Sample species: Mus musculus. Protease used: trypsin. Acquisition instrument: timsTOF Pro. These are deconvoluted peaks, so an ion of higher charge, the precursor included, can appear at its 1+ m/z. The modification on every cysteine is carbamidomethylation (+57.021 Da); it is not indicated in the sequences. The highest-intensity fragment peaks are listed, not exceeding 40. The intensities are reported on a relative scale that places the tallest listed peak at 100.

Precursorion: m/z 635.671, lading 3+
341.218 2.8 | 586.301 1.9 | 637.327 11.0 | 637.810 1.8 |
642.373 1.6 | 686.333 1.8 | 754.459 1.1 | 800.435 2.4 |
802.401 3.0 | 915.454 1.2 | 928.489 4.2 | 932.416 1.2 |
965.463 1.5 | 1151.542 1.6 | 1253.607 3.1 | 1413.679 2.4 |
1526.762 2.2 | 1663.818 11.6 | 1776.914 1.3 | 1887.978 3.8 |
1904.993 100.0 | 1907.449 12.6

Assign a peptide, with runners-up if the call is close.
#1 KLHIYVWYCQNKPR [99%]

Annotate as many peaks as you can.
642.373 y(5) | 754.459 b(6) | 802.401 y(6) | 965.463 y(7) | 1151.542 y(8) | 1413.679 y(10) | 1526.762 y(11) | 1663.818 y(12) | 1776.914 y(13) | 1904.993 p

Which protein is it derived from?
Kalirin (Kalrn, A2CG49), residues 1985 to 1998.

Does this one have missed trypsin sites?
The peptide has 1, after K1.

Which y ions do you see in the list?
y5, y6, y7, y8, y10, y11, y12 and y13.